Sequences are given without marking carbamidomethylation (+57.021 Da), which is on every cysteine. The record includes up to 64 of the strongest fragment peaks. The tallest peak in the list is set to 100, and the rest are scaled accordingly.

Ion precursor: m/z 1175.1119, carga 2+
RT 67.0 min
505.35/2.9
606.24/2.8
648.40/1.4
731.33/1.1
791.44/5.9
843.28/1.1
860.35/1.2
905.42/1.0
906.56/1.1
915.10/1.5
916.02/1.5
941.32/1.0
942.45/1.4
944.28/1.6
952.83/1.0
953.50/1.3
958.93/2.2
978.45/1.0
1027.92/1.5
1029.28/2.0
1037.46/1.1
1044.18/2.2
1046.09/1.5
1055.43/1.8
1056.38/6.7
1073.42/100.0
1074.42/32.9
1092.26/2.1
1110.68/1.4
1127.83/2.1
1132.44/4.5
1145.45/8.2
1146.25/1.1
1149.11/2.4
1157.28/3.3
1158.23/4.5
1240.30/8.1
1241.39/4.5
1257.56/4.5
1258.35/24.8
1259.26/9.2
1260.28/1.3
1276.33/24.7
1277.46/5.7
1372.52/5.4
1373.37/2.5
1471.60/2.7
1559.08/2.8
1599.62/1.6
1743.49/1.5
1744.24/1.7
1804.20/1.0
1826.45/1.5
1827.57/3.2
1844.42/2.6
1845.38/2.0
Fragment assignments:
505.35  y4
606.24  y5 +T
791.44  y7 +GQ
1073.42  y10 +PAN
1257.56  y12 +AI
1372.52  y13 +D
1471.60  y14 +V
1092.26  b10
1276.33  b12 +AI
1056.38  y10-NH3
1240.30  y12-NH3
1145.45  b11-H2O
1258.35  b12-H2O
1827.57  b18-NH3
1074.42  y10 13C
1241.39  y12-NH3 13C
1259.26  b12-H2O 13C
1277.46  b12 13C
Assignment: TETITGFQVDAIPANGQTPVQR(+6) [99%]
Formula: C95[13C]6H163N29O35
Mass error: +1.1 ppm
Matched intensity: 79%
Bonds covered: 7 of 21
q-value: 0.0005
Protein match: Fibronectin (Fn1, P11276)
Position in protein: 1928-1949
Measured neutral mass: 2348.209 Da

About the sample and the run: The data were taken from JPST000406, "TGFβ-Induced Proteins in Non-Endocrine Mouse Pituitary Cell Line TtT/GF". This sample is of Mus musculus origin. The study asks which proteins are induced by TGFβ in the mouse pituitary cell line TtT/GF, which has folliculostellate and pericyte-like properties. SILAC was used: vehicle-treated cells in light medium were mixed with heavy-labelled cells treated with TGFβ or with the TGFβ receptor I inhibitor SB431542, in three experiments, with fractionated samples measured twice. Recorded for this sample: strain: TtT/GF; material: cultured cells; silac mix: vehicle (light) and SB431542 TGFβ receptor I inhibitor (heavy); fraction: fraction 2. Enzymatic digestion was performed using trypsin. Spectra from LTQ Orbitrap. Fragment m/z values are accurate only to about 0.5.